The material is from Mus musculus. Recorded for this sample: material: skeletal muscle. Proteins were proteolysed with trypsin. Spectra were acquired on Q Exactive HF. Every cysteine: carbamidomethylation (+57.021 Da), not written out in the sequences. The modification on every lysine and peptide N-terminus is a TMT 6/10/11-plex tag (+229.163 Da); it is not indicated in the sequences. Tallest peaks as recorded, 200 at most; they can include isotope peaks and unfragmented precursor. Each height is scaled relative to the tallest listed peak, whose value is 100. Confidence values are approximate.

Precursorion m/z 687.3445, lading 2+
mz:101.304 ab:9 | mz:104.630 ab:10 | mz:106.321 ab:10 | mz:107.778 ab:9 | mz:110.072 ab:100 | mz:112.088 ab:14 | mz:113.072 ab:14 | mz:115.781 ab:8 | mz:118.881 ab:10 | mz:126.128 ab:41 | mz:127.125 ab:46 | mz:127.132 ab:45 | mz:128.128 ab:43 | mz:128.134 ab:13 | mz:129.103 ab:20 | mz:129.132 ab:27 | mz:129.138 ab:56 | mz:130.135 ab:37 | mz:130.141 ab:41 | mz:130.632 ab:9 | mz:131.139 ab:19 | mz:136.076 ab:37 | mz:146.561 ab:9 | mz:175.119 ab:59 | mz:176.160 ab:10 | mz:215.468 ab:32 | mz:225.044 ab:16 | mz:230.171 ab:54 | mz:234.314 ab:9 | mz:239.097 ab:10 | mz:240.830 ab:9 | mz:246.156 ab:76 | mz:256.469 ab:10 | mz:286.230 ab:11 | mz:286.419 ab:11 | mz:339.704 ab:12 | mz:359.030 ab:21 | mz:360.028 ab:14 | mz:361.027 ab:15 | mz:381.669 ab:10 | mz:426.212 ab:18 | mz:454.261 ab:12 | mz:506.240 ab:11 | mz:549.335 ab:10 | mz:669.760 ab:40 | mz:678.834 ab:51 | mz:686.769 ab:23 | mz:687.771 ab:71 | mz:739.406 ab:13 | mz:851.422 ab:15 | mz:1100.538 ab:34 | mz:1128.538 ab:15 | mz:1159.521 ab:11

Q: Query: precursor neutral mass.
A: Neutral mass = 2 × (m/z − 1.00728) = 1372.674 Da.

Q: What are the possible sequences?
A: SHREEMEAR
Match probability: 98%

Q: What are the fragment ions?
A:
- immonium H, 110.072
- y2, 246.156
- y1, 175.119
- reporter, 129.138
- whole tag, 230.171
- precursor-NH3++, 678.834
- reporter, 127.125
- reporter, 127.132
- reporter, 128.128
- reporter, 130.141
- reporter, 126.128
- reporter, 130.135
- a7, 1100.538
- reporter, 129.132
- reporter, 131.139
- b5-NH3++, 426.212
- b7, 1128.538
- b5-NH3, 851.422
- immonium R-NH3, 112.088
- reporter, 128.134
- b4, 739.406
- b2, 454.261
- y4, 506.240

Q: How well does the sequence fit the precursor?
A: From the calculated m/z, 687.3433, an error of +1.8 ppm follows.

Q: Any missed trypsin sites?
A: Yes, 1: after R3.

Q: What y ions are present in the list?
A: y1, y2 and y4.